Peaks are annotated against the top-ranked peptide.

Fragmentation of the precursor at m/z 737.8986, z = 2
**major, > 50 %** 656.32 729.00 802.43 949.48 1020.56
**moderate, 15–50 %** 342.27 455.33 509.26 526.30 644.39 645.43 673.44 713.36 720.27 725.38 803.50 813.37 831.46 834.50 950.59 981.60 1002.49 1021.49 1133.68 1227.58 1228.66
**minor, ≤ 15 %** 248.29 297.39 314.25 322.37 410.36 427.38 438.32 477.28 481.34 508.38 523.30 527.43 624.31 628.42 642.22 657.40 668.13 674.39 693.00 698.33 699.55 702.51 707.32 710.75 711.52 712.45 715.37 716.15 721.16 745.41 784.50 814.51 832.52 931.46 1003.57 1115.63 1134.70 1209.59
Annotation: {"248.29": "y2 +TK", "644.39": "y6", "745.41": "y7 +T", "802.43": "y8 +G", "949.48": "y9 +F", "1020.56": "y10 +A", "1133.68": "y11 +I", "342.27": "b4", "455.33": "b5 +I", "526.30": "b6 +A", "673.44": "b7 +F", "831.46": "b9 +GT", "1227.58": "b13", "931.46": "y9-H2O", "1115.63": "y11-H2O", "438.32": "b5-NH3", "508.38": "b6-H2O", "509.26": "b6-NH3", "656.32": "b7-NH3", "713.36": "b8-NH3", "813.37": "b9-H2O", "1209.59": "b13-H2O", "314.25": "a4", "427.38": "a5", "702.51": "a8", "729.00": "precursor-H2O 2+", "527.43": "b6 13C", "645.43": "y6 13C", "657.40": "b7-NH3 13C", "674.39": "b7 13C", "803.50": "y8 13C", "832.52": "b9 13C", "950.59": "y9 13C", "1021.49": "y10 13C", "1134.70": "y11 13C", "1228.66": "b13 13C"}
Shortlist:
#1 GGNIIAFGTPEAVTK (0.99)
PTMs: none; Molecular formula: C66H107N17O21; Monoisotopic mass: 1473.7827 Da; Error: -0.1 ppm; Matched intensity: 72%; Measured neutral mass: 1473.783 Da

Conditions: Organisms in this study: Bathymodiolus thermophilus and Bathymodiolus azoricus. Experimental condition: material: gill tissue. The digest was prepared with trypsin. MS2 resolution: low (0.5 m/z tolerance).